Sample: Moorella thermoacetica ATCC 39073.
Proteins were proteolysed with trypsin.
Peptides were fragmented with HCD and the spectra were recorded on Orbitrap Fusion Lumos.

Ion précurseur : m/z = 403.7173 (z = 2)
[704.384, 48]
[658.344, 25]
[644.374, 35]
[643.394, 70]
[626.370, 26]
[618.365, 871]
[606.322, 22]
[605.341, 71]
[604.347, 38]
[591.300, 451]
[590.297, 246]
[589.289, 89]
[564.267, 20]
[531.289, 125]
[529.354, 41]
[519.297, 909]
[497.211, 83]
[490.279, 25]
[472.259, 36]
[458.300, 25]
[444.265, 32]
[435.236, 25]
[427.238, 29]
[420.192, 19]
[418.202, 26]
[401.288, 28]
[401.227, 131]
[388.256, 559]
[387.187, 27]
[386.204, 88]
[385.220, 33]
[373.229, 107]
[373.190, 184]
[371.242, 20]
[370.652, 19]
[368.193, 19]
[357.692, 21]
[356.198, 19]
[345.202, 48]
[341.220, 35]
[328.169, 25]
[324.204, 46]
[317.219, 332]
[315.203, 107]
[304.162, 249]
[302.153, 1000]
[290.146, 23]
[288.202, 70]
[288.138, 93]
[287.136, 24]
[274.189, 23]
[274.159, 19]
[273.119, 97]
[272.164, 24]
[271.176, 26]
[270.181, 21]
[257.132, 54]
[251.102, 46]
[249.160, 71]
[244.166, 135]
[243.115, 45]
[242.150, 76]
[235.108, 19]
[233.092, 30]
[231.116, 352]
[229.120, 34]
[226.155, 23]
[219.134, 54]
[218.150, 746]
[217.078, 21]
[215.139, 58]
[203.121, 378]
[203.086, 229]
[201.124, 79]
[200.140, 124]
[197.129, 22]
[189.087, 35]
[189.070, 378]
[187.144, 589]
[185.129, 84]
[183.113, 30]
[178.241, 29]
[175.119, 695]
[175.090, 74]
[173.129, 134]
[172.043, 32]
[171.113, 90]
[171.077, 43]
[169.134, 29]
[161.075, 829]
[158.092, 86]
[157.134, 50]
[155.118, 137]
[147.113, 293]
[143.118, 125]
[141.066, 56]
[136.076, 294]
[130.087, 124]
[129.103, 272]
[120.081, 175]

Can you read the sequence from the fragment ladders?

The precursor at m/z 403.7173 with charge 2+ has a neutral mass of 805.420 Da.

y series | from C-terminus | start H2O + H+ (19.018):
y1 147.113: +128.095 = K
y2 218.150: +71.037 = A
y3 317.219: +99.069 = V
y4 388.256: +71.037 = A
y5 519.297: +131.041 = M
y6 618.365: +99.068 = V
From the final y ion to the whole peptide (MH+): 188.06 = maybe G + M, or S + T; order not shown

Start at 1.007 (a proton) and follow the b series from the N-terminus:
b2 189.070: +188.063 = maybe G + M, or S + T; order not shown
b3 288.138: +99.068 = V
b(n) 589.289: +301.151 = unidentified residues
From the final b ion to the whole peptide (MH+ minus water): 199.13 = maybe A + K; order not shown

Reading, N- to C-terminus: [gap 188.063]VMAVAK (unresolved stretches are given as masses).

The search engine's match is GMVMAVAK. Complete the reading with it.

GM accounts for the 188.063 gap (calc. 188.062).
Whole peptide: calculated 805.419 Da, measured 805.420.

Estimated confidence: 99%
Fragment matches:
129.103 → y1-H2O
130.087 → y1-NH3
147.113 → y1
161.075 → a2
189.070 → b2
200.140 → y2-H2O
201.124 → y2-NH3
218.150 → y2
242.150 → int. AVA
288.138 → b3
302.153 → int. VMA
317.219 → y3
373.190 → int. MAVA
388.256 → y4
519.297 → y5
589.289 → b6
618.365 → y6